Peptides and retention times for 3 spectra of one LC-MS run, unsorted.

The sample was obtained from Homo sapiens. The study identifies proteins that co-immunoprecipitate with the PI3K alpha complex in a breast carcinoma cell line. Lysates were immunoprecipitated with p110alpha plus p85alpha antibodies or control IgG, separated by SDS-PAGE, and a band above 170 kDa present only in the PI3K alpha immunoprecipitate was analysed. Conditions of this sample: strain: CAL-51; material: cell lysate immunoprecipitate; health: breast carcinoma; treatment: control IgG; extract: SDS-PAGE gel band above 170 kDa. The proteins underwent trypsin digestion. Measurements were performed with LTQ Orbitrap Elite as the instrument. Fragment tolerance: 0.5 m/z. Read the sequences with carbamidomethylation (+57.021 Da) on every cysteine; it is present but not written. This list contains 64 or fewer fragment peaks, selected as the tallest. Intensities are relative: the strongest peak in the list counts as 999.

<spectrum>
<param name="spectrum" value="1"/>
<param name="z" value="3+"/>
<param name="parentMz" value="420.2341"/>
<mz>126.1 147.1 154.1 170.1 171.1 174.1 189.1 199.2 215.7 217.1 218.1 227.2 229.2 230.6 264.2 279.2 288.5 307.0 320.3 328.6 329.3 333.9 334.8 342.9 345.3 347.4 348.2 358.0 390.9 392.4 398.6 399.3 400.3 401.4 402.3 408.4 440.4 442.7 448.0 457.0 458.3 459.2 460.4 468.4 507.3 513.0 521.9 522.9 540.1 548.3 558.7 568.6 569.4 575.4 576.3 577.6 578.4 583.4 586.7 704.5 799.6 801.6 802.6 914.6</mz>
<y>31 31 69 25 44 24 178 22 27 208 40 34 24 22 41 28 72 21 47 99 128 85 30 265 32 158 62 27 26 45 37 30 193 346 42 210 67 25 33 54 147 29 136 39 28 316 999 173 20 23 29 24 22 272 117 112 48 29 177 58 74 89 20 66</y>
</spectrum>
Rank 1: SEKLPEDLTVK
Match confidence: near certain, 99%
Ions assigned:
147.1 → y1+ +K
347.4 → y3+ +TV
460.4 → y4+ +L
575.4 → y5+ +D
704.5 → y6+ +E
801.6 → y7+ +P
401.4 → y7++
914.6 → y8+ +L
521.9 → y9++ +K
586.7 → y10++ +E
217.1 → b2+ +SE
345.3 → b3+ +K
458.3 → b4+ +L
342.9 → b6++ +PE
799.6 → b7+ +D
400.3 → b7++
457.0 → b8++ +L
507.3 → b9++ +T
229.2 → y2-NH3+
329.3 → y3-H2O+
513.0 → y9-H2O++
577.6 → y10-H2O++
199.2 → b2-H2O+
440.4 → b4-H2O+
333.9 → b6-H2O++
189.1 → a2+
459.2 → b4+ 13C
576.3 → y5+ 13C
802.6 → y7+ 13C
Eluted at 59.0 min

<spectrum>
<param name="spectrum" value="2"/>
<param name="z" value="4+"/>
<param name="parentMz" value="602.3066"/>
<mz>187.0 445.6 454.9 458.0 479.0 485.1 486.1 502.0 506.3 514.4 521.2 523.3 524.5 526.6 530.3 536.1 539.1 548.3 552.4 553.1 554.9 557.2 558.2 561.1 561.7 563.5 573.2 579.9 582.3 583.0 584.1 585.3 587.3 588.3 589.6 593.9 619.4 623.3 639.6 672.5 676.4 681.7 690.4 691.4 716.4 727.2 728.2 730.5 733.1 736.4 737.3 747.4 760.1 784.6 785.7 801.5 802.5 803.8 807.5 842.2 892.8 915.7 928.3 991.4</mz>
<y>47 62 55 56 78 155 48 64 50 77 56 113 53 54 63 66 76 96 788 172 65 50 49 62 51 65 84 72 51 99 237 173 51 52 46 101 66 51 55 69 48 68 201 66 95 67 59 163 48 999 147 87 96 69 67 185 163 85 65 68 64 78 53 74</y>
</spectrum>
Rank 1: TVHDVATDDCKHLLENLNALK
Match confidence: near certain, 99%
Ions assigned:
672.5 → y6+
801.5 → y7+ +E
583.0 → y10++ +HLL
485.1 → y12+++ +CK
523.3 → y13+++ +D
736.4 → y19+++
552.4 → b5+
623.3 → b6+ +A
803.8 → b14++
716.4 → b19+++
690.4 → b12++ or y18+++
Eluted at 87.0 min

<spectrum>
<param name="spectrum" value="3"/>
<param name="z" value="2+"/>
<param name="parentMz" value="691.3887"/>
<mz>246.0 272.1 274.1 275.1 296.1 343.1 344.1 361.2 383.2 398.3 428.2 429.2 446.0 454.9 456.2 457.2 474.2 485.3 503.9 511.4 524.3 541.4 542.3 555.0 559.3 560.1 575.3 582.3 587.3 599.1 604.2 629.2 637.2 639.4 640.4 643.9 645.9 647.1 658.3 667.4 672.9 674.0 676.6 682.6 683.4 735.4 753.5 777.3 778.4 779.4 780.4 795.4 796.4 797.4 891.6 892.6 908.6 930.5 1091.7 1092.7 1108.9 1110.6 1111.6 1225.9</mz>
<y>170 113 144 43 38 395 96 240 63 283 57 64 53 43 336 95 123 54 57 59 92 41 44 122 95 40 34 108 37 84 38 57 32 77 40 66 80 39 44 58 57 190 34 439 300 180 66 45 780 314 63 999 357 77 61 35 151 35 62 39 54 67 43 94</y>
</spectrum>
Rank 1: CISLIPVNGRPR
Match confidence: near certain, 99%
Ions assigned:
272.1 → y2+ +PR
428.2 → y3+ +R
485.3 → y4+ +G
599.1 → y5+ +N
795.4 → y7+ +PV
398.3 → y7++
908.6 → y8+ +I
454.9 → y8++
511.4 → y9++ +L
555.0 → y10++ +S
274.1 → b2+ +CI
361.2 → b3+ +S
474.2 → b4+ +L
587.3 → b5+ +I
1110.6 → b10+
582.3 → y5-NH3+
778.4 → y7-NH3+
891.6 → y8-NH3+
1091.7 → y10-NH3+
343.1 → b3-H2O+
456.2 → b4-H2O+
246.0 → a2+
559.3 → a5+
682.6 → precursor-H2O++
457.2 → b4-H2O+ 13C
779.4 → y7-NH3+ 13C
796.4 → y7+ 13C
892.6 → y8-NH3+ 13C
1092.7 → y10-NH3+ 13C
1111.6 → b10+ 13C
Eluted at 68.6 min